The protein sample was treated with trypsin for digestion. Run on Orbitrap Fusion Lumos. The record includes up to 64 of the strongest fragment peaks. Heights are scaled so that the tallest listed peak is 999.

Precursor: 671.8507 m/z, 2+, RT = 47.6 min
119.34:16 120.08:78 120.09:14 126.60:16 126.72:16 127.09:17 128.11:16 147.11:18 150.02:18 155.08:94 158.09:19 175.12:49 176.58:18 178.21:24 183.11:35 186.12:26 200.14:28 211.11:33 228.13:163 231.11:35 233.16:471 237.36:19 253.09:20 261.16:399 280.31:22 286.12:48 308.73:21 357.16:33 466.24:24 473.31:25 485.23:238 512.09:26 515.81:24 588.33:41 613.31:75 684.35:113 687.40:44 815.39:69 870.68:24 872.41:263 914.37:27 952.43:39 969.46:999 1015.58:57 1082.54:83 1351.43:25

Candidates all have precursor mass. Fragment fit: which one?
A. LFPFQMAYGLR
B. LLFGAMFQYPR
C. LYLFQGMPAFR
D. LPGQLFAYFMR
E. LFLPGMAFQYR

Selected: E, LFLPGMAFQYR.

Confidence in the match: near certain, 99%
Matched peaks: 175.12: y1 +R | 466.24: y3 +QY | 613.31: y4 +F | 684.35: y5 +A | 815.39: y6 +M | 872.41: y7 +G | 969.46: y8 +P | 485.23: y8²⁺ | 1082.54: y9 +L | 261.16: b2 +LF | 158.09: y1-NH3 | 952.43: y8-NH3 | 233.16: a2 | 127.09: PG-CO internal | 155.08: PG internal | 286.12: PGM internal | 357.16: PGMA internal | 120.08: immonium F
Apparently also in the isolation window: LNVTNLVDLVNK, 2+, precursor 671.39. Ions: 147.11: y1 | 228.13: b2 | 473.31: y4 | 588.33: y5 | 687.40: y6 | 1015.58: y9